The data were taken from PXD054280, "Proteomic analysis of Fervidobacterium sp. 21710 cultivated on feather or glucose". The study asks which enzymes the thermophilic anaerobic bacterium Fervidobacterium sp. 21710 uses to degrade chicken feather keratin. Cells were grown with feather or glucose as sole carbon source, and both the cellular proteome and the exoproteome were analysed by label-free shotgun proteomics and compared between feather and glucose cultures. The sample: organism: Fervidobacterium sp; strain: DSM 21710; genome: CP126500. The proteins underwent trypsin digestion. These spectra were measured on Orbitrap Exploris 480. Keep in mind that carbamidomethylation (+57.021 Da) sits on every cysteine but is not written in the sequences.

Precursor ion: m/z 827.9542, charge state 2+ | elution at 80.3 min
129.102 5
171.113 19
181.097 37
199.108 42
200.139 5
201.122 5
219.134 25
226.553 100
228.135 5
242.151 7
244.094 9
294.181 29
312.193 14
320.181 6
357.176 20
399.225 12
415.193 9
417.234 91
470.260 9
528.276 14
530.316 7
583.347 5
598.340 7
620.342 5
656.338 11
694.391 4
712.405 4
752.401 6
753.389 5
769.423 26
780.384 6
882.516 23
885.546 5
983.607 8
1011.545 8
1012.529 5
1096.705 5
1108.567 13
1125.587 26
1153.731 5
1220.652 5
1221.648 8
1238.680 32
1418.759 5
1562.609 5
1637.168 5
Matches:
- GNKDIQIIENIPTLS (prob. 0.99)
Theoretical neutral mass: 1653.8938 Da
Explained intensity: 71%
Cleavages seen: 9 of 14
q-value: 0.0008
Order not shown by the fragments: G1-D4, I8-E9, L14-S15
Ions assigned: 171.113 (int(PT-CO)), 181.097 (int(PT-H2O)), 199.108 (int(PT)), 200.139 (int(NI-CO)), 201.122 (y2-H2O), 219.134 (y2), 228.135 (int(NI)), 242.151 (int(IQ)), 244.094 (int(EN)), 294.181 (int(IPT-H2O)), 312.193 (int(IPT)), 320.181 (y3), 357.176 (int(DIQ)), 399.225 (y4-H2O), 415.193 (b4), 417.234 (y4), 470.260 (int(DIQI)), 528.276 (b5), 530.316 (y5), 656.338 (b6), 769.423 (b7), 1011.545 (b9), 1108.567 (b10-NH3), 1125.587 (b10), 1220.652 (b11-H2O), 1221.648 (b11-NH3), 1238.680 (b11), 1418.759 (b13-H2O)